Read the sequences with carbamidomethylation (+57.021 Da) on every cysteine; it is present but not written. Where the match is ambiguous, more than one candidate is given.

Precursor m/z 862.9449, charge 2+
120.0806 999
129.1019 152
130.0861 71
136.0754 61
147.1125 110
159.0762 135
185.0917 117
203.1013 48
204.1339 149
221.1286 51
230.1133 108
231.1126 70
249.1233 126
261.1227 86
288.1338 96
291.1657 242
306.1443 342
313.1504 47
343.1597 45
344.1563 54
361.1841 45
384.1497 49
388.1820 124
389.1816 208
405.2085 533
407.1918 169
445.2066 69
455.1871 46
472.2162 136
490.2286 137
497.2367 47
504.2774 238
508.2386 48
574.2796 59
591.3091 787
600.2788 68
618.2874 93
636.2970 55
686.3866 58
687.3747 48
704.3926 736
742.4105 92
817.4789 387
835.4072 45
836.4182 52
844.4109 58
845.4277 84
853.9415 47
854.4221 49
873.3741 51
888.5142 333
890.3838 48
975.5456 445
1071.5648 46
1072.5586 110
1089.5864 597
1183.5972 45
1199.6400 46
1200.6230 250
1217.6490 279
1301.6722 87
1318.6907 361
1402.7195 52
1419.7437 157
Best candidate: TGFTTQNSAILSVNSGK
Estimated confidence: 99%
Calculated mass: 1723.8741 Da; Precursor error: +0.7 ppm; Neutral mass: 1723.875 Da
Ions assigned: F immonium 120.0806 | y1-H2O 129.1019 | y1-NH3 130.0861 | y1 147.1125 | b2 159.0762 | int TT-H2O 185.0917 | int TT 203.1013 | y2 204.1339 | int FT-CO 221.1286 | int TQ 230.1133 | int FT-H2O 231.1126 | int FT 249.1233 | b3-H2O 288.1338 | y3 291.1657 | b3 306.1443 | int TQN 344.1563 | y4-NH3 388.1820 | b4-H2O 389.1816 | y4 405.2085 | b4 407.1918 | int TTQN 445.2066 | b5-H2O 490.2286 | y5 504.2774 | b5 508.2386 | y6-NH3 574.2796 | y6 591.3091 | b6-H2O 618.2874 | b6 636.2970 | y7-H2O 686.3866 | y7 704.3926 | y8 817.4789 | precursor-H2O^2 853.9415 | precursor-NH3^2 854.4221 | y9 888.5142 | y10 975.5456 | y11-NH3 1072.5586 | y11 1089.5864 | y12-H2O 1199.6400 | y12-NH3 1200.6230 | y12 1217.6490 | y13-NH3 1301.6722 | y13 1318.6907 | y14-NH3 1402.7195 | y14 1419.7437

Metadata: Digestion protease: trypsin. Spectra from Q Exactive HF, fragmentation method HCD.